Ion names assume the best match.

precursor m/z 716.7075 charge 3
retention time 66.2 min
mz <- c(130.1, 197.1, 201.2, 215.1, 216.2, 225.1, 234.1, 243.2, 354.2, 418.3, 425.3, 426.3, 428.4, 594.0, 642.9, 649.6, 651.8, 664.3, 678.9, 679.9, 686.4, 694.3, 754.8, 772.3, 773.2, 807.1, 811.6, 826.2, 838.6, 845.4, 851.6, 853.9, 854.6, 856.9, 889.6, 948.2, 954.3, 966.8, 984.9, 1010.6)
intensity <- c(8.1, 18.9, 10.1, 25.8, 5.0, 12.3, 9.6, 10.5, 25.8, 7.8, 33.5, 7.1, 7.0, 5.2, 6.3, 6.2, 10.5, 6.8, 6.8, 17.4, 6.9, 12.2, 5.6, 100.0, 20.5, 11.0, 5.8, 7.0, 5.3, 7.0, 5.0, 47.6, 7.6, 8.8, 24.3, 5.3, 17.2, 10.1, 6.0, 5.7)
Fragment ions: y2+ 234.1, y4+ 418.3, y11++ 594.0, y13++ 678.9, y15++ 772.3, y16++ 853.9, b2+ 243.2, y1-NH3+ 130.1, y8-H2O+ 838.6, b2-H2O+ 225.1, b3-H2O+ 354.2, b13-H2O++ 686.4, a2+ 215.1, b4-H2O+ or b8++ 425.3, b16-H2O++ or y8+ 856.9
Rank 1: ELEAYGEGLSDKPEIVALSK
Certainty: highly likely, 90%
Alternative assignments: none found
PTMs: none | Molecular formula: C95H154N22O34 | Explained intensity: 56% | Backbone bonds with an ion: 7 of 19 | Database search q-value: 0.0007 | Taxon: Methylorubrum extorquens | Residues the ladder does not order: E1-L2, E3-A4, G6-E7, G8-L9, S10-V16, A17-L18, S19-K20

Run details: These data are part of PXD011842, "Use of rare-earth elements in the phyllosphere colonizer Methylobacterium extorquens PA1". Sampled organism(s): Methylorubrum extorquens PA1. Sample details: strain: PA1; material: bacterial cells. The protease here was trypsin. The mass spectrometer used was Orbitrap Fusion, with HCD as the fragmentation method. Fragment tolerance: 0.5 m/z.